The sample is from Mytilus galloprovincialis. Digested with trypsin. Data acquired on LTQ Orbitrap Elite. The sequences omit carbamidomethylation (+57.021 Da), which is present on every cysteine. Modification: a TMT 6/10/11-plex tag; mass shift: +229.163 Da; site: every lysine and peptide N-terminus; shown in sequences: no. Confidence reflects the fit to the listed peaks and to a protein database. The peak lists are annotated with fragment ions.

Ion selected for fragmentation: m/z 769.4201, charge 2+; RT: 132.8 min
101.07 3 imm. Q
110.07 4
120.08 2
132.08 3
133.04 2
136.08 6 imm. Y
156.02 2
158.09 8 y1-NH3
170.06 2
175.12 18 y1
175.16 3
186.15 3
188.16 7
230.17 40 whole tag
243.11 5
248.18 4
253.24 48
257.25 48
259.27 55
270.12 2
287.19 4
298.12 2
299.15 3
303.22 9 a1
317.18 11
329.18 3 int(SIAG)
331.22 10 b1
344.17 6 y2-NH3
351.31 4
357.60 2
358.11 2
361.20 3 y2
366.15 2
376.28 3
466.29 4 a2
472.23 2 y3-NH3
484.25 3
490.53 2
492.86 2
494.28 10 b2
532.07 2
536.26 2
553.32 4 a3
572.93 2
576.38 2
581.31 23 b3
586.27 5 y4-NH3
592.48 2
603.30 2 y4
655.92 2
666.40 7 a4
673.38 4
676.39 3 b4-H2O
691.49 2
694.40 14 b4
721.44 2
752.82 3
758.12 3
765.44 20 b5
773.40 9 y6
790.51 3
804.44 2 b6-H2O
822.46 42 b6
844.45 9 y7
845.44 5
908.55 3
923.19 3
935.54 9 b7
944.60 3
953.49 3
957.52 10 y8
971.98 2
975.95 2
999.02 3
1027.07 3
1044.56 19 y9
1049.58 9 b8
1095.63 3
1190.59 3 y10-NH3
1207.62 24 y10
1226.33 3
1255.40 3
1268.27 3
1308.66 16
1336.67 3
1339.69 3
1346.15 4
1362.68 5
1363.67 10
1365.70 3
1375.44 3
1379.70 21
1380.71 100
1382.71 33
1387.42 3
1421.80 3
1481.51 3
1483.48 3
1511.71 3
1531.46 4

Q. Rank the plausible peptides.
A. TYSIAGINQWR
P(correct): 0.99
Alternatives: nothing close

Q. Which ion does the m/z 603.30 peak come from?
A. m/z 603.30 is labelled y4, which refers to the last 4 residues (NQWR), charge 1+.

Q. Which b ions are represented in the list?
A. b1, b2, b3, b4, b5, b6, b7 and b8.

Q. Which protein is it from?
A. C2 domain-containing protein (MGAL_10B067015, A0A8B6FZ76), residues 1041 to 1051.

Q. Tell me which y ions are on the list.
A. y1, y2, y4, y6, y7, y8, y9 and y10.